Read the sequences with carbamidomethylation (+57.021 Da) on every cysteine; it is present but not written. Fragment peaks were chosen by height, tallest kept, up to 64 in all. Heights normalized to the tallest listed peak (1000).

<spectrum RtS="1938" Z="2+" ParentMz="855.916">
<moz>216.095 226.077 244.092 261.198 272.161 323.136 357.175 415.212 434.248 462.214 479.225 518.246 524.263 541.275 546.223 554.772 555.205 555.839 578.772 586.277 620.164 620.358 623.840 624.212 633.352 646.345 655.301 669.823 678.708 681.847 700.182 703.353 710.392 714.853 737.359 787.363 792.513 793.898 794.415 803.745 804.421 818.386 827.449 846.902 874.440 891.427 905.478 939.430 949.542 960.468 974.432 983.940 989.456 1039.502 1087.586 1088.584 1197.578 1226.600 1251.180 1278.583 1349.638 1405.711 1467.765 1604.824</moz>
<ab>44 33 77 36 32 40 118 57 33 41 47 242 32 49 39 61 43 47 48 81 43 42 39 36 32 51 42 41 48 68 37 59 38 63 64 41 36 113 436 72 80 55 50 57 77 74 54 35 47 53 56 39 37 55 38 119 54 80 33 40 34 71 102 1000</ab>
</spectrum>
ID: NELGTASFEETVAQSK [90%]
Modified residues: none
Formula: C72H115N19O29
Monoisotopic mass: 1709.8108 Da
Backbone bonds with an ion: 7 of 15
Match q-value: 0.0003
Observed mass: 1709.817 Da
Order not shown by the fragments: N1-E2, G4-A6, S7-F8, T11-V12, Q14-K16
Peaks accounted for: 216.095 is a2 | 226.077 is b2-H2O | 244.092 is b2 | 357.175 is b3 | 554.772 is y10-NH3++ | 586.277 is b6 | 633.352 is y6 | 655.301 is b7-H2O | 846.902 is parent-H2O++ | 891.427 is y8 | 1278.583 is b12 | 1349.638 is b13

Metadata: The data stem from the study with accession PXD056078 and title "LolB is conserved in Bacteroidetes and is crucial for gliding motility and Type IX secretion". The sample analysed here came from Flavobacterium johnsoniae. The digesting enzyme was trypsin. Data were collected on timsTOF Pro.